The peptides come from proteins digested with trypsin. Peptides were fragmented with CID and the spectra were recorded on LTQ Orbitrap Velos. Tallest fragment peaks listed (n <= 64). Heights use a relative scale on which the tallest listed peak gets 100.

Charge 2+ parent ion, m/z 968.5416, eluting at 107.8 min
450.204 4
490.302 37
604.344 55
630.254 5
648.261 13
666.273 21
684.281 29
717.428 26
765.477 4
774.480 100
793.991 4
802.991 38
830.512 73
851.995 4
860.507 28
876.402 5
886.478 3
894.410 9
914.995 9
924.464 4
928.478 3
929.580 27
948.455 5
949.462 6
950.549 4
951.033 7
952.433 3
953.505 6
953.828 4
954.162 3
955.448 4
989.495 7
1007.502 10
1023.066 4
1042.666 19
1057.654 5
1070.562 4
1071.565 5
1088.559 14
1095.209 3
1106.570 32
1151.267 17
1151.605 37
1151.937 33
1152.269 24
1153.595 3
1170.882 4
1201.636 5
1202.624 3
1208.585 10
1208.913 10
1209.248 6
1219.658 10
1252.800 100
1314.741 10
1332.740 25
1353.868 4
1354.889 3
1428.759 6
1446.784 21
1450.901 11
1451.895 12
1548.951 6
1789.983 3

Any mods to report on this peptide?
No, none to report.

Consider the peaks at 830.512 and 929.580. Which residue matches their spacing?
Measured gap 99.068 versus residue mass 99.068: a match to valine (V).

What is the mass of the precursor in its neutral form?
1935.069 Da, calculated as (m/z − 1.00728) × 2.

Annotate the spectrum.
[(490.302, "y4+"), (604.344, "y5+"), (717.428, "y6+"), (830.512, "y7+"), (929.580, "y8+"), (1042.666, "y9+"), (1252.800, "y11+"), (1450.901, "y13+"), (774.480, "y14++"), (802.991, "y15++"), (860.507, "y16++"), (684.281, "b7+"), (1007.502, "b10+"), (1106.570, "b11+"), (1219.658, "b12+"), (1332.740, "b13+"), (1446.784, "b14+"), (1789.983, "b17+"), (765.477, "y14-H2O++"), (793.991, "y15-H2O++"), (851.995, "y16-NH3++"), (666.273, "b7-H2O+"), (876.402, "b9-H2O+"), (989.495, "b10-H2O+"), (1088.559, "b11-H2O+"), (1201.636, "b12-H2O+"), (1428.759, "b14-H2O+"), (1451.895, "y13+ isotope")]

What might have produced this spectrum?
1. SEDGPPTPLLVLINPVFK (confidence 99%)

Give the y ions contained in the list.
y4, y5, y6, y7, y8, y9, y11, y13, y14, y15 and y16.

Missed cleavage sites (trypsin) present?
Zero.

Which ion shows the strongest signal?
The ion observed at m/z 774.480 is y14++. It represents the last 14 residues (PPTPLLVLINPVFK), charge 2+.